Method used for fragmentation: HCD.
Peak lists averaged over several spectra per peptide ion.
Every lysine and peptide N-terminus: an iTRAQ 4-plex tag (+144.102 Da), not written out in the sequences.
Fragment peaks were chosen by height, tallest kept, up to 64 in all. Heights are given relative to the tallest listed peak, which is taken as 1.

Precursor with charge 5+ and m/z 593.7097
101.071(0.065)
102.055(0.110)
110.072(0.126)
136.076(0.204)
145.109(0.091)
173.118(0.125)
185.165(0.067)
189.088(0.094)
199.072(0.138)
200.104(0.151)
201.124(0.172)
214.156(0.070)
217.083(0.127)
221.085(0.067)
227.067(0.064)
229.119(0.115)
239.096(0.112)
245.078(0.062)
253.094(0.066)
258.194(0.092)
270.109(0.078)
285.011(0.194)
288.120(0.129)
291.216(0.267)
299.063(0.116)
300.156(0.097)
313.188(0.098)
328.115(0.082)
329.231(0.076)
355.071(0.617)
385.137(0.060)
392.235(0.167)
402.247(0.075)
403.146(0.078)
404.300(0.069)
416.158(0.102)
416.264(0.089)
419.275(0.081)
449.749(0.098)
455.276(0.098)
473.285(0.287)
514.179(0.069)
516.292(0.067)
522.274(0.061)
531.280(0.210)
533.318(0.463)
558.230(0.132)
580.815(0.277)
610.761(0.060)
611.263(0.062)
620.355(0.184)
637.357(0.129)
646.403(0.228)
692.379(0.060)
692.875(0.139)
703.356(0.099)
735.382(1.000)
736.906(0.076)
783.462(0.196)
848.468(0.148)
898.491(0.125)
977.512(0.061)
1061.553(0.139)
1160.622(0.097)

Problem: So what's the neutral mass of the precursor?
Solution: (m/z − 1.00728) × 5 = 2963.512 Da.

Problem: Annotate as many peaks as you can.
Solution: 735.382 [b6], 533.318 [y3], 473.285 [b4], 580.815 [y8^2], 291.216 [y1], 646.403 [y4], 531.280 [y7^2], 136.076 [Y immonium], 783.462 [y5], 620.355 [b5], 201.124 [int(DL-28)], 392.235 [y5^2], 200.104 [int(AQ)], 848.468 [b7], 1061.553 [y7], 692.875 [y10-17^2], 199.072 [int(DT-18)], 288.120 [int(DTA)], 637.357 [y9^2], 217.083 [int(DT)], 110.072 [H immonium], 898.491 [y6], 229.119 [int(DL)], 102.055 [E immonium], 416.158 [int(YDH)], 313.188 [int(LAQ)], 455.276 [b4-18], 449.749 [y6^2], 300.156 [int(ADL)], 1160.622 [y8], 189.088 [int(DT-28)], 258.194 [b1], 145.109 [whole tag], 416.264 [b3], 419.275 [y2], 270.109 [int(DTA-18)], 403.146 [int(DTAD)], 329.231 [b2], 736.906 [y11^2], 402.247 [y2-17], 516.292 [y3-17], 253.094 [int(DH)], 101.071 [Q immonium], 227.067 [int(ED-18)], 245.078 [int(ED)], 522.274 [y7-18^2], 977.512 [b8], 692.379 [y10-18^2]

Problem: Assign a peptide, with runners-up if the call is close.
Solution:
* LASGFDLEDTADLAQIVYDHINQK 99%

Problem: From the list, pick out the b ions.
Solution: b1, b2, b3, b4, b5, b6, b7 and b8.

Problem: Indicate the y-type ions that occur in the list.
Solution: y1, y2, y3, y4, y5, y6, y7, y8, y9 and y11.